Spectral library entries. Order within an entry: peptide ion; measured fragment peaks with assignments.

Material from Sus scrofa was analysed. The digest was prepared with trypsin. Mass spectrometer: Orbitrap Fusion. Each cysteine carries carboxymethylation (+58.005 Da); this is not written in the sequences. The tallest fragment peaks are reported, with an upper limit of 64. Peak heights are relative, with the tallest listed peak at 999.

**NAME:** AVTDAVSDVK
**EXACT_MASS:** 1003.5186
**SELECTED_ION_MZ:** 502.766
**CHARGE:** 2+
         m/z    INTENSITY          ion
     129.102           62       y1-H2O
     130.086           21       y1-NH3
     136.075           15
     143.118          994           a2
     147.113           68           y1
     171.076           30
     171.112          339           b2
     173.128           14 VT-CO internal
     173.495           78
     185.165           33
     189.087           47 TD-CO internal
     199.180          121
     201.123           23  VT internal
     217.081          115  TD internal
     227.139           15
     227.175           44
     228.172           18       y2-H2O
     246.181          233           y2
     272.161           58           b3
     288.119           89 TDA internal
     302.135           23 VSD internal
     321.177           23
     341.182           22
     359.155           16
     359.194           21           a4
     361.208           43           y3
     369.177           30       b4-H2O
     373.172           23 DAVS internal
     387.188           73           b4
     408.709           26    y8-H2O 2+
     417.714           44        y8 2+
     430.229           24       y4-H2O
     432.544          101
     432.878           72
     440.214           27       b5-H2O
     448.240          205           y4
     453.217           26
     453.551           19
     458.234           92
     472.240           22
     479.718           17
     488.198           19
     493.761          129     p-H2O 2+
     507.277           16
     539.283           22       b6-H2O
     547.309          181           y5
     553.228           15
     570.267           38
     571.236           48
     578.314           28
     589.246           75
     590.263           24
     618.345          357           y6
     649.351           56
     670.302           26
     688.315           35
     733.371          289           y7
     741.338           25       b8-H2O
     760.379           17
     778.392          143
     816.408           36       y8-H2O
     834.418          999           y8
     844.401           20
     891.475           17
END
Match confidence: 99%

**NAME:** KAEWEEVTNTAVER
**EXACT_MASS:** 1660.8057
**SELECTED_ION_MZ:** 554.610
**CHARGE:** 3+
         m/z    INTENSITY          ion
     159.092           34   W immonium
     173.471          277
     175.119          132           y1
     183.112           35       b2-NH3
     198.087           33 TN-H2O internal
     201.124           68  VT internal
     216.098          110  TN internal
     229.118           33  EV internal
     279.156           53    y5-H2O 2+
     299.136           31 TNT-H2O internal
     304.162          116           y2
     311.171           33       b3-H2O
     317.145           33 TNT internal
     329.182           83           b3
     336.178           73    y6-H2O 2+
     336.672           73    y6-NH3 2+
     378.189           60
     386.702           99    y7-H2O 2+
     387.197           87    y7-NH3 2+
     387.693           46
     403.230          441           y3
     445.173           53 EWE internal
     474.267          529           y4
     487.237          107        b8 2+
     491.715           70
     497.258           66
     515.258           95           b4
     530.160          220
     542.933           52
     543.269           63
     545.166          203
     546.756           95
     548.942           43
     557.304           36       y5-H2O
     575.315          383           y5
     585.775           67   b10-H2O 2+
     591.272           61
     594.780           75       b10 2+
     598.291           29
     626.304           45
     644.304          236           b5
     671.347          195       y6-H2O
     672.337          234       y6-NH3
     689.357          478           y6
     704.367           31
     738.317           55
     745.348           40
     746.367           32
     755.345           96
     756.335           59
     772.395          225       y7-H2O
     773.356          999
     790.404          439           y7
     844.424           63           a7
     845.411           42
     854.408           59       b7-H2O
     871.471           29       y8-H2O
     872.417          452           b7
     889.461           50
     955.451           92       b8-H2O
     973.460          107           b8
    1018.509           29           y9
    1070.482           33       b9-NH3
    1087.501           59           b9
END
Match confidence: 99%

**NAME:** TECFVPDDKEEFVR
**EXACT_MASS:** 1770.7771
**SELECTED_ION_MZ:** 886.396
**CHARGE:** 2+
         m/z    INTENSITY          ion
     173.482          999
     175.118           15           y1
     203.103           15           a2
     231.098           28           b2
     281.096           13
     300.118           12
     309.092           27
     362.134           13
     392.114           61           b3
     419.193           11
     447.188           45
     480.711           10
     511.187           25           a4
     521.167           10       b4-H2O
     539.182           50           b4
     567.777           35        y9 2+
     610.255           20           a5
     617.313           11       y10 2+
     620.240           28       b5-H2O
     638.252           21           b5
     757.838           11
     771.351           37       y12 2+
     807.436           27           y6
     922.461           23           y7
    1092.958           11
    1106.962           19
    1134.543          411           y9
    1142.499           14
    1150.581           64
    1220.532           13
    1233.604           35          y10
    1279.631           14
    1280.610           12
    1380.679           15          y11
    1542.692           13
END
Match confidence: 99%

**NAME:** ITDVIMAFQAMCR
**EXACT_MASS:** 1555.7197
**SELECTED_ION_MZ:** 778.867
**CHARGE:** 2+
         m/z    INTENSITY          ion
     173.482          999
     173.508           32
     187.108           12
     187.144           16           a2
     215.139           18           b2
     312.156           15       b3-H2O
     316.151           26 TDV internal
     330.167           46           b3
     401.240           36           a4
     429.235           55           b4
     481.565           11
     538.213           15           y4
     542.323           10           b5
     666.273           20           y5
     722.289           15
     722.784           16
     813.338           72           y6
     884.376           91           y7
    1015.416          159           y8
    1128.501          113           y9
    1342.593           25          y11
END
Match confidence: 99%

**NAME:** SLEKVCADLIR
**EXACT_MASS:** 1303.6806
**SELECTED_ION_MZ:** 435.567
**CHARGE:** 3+
         m/z    INTENSITY          ion
     120.080          390
     129.066          118
     129.102          668
     130.086          155
     136.075          166
     137.515           58
     147.113          191
     173.128          999           a2
     173.460          204
     173.468          683
     175.118          314           y1
     177.772           57
     183.149           71
     185.165           65
     187.144          321
     196.144          168
     197.128          118
     199.180          166
     201.123          197           b2
     210.950          105
     214.155           61
     215.139          143
     218.150           65
     224.139          174
     227.275           65
     239.114          141
     240.097           81
     240.135          290
     265.174           81
     288.204          290           y2
     294.182          143        y5 2+
     333.734          119
     339.199          135
     352.199          294
     357.214           84 EKV internal
     381.674           84
     386.234          163
     401.288          193           y3
     407.498           91
     416.264          187
     420.752          112
     421.243           81
     426.278          259
     426.779          393
     427.177          100
     479.822           75
     479.908           80
     482.260          100
     485.270          110
     488.267          112        y8 2+
     490.265           74
     516.316          210           y4
     529.347          351
     530.358          197
     543.785          217    y9-H2O 2+
     587.349          200           y5
     625.345           92
     628.414          425
     643.309          175
     653.343          191
     730.452          136
     748.367          540           y6
     757.393           79
     847.436          527           y7
END
Match confidence: 99%

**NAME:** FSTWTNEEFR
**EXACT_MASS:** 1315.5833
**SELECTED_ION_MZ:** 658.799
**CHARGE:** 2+
         m/z    INTENSITY          ion
     120.080          247   F immonium
     129.101           88
     130.064          110
     132.080           24
     136.075           33
     159.091          139   W immonium
     162.090           33
     173.460           33
     173.497          120
     173.506           31
     175.117           53           y1
     189.102           27
     201.122          157
     207.112          133           a2
     217.096           82       b2-H2O
     229.117           34
     235.106          106           b2
     260.138          128 TW-CO internal
     270.122           36 TW-H2O internal
     288.133          122  TW internal
     300.133           29
     318.144          196       b3-H2O
     322.186          109           y2
     451.228           78           y3
     452.691           22
     458.215           23
     459.208           24
     468.214           51
     470.271           21
     473.705           26
     474.211           76
     475.747           23
     476.237           36
     482.223           23    y7-H2O 2+
     482.714           41    y7-NH3 2+
     491.223           54        y7 2+
     491.678          105
     494.240           35
     504.228           43       b4-H2O
     510.654           39
     511.224           32
     513.689           30
     524.231           24
     532.743          328    y8-H2O 2+
     559.632           21
     567.254           33
     580.271           77           y4
     594.278           41
     609.774           25
     621.324           21
     677.295           24       y5-NH3
     694.315          389           y5
     722.369           50
     777.356           29       y6-H2O
     778.343           38       y6-NH3
     795.363          999           y6
     935.423           56
     963.439           27       y7-H2O
     981.443          550           y7
    1064.474           39       y8-H2O
    1082.491          329           y8
    1133.504           25
    1151.520           26       y9-H2O
    1169.524          152           y9
END
Match confidence: 99%